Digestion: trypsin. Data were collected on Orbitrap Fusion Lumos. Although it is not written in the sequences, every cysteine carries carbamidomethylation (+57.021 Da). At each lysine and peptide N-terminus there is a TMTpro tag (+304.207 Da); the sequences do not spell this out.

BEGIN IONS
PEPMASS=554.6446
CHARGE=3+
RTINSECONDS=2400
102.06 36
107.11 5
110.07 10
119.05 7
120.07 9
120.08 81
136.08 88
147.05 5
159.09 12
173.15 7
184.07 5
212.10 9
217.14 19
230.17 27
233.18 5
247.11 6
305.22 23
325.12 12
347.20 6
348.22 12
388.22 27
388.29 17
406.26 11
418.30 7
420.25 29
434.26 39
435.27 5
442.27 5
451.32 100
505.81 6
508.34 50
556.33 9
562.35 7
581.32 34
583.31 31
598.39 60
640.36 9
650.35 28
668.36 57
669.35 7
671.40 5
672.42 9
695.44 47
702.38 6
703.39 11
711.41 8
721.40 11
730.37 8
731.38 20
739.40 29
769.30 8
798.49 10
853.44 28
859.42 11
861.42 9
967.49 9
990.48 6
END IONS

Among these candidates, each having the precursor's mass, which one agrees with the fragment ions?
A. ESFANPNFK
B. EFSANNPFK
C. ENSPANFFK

B
Matched b and y fragment ions: 6 for A, 10 for B and 3 for C.

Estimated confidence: high, 99%
Matched peaks:
451.32: y1
120.08: immonium F
598.39: y2
668.36: b3
695.44: y3
434.26: b1
102.06: immonium E
581.32: b2
739.40: b4
650.35: b3-H2O
853.44: b5
305.22: intact tag
348.22: y3^2
406.26: a1
640.36: a3
212.10: NP internal
967.49: b6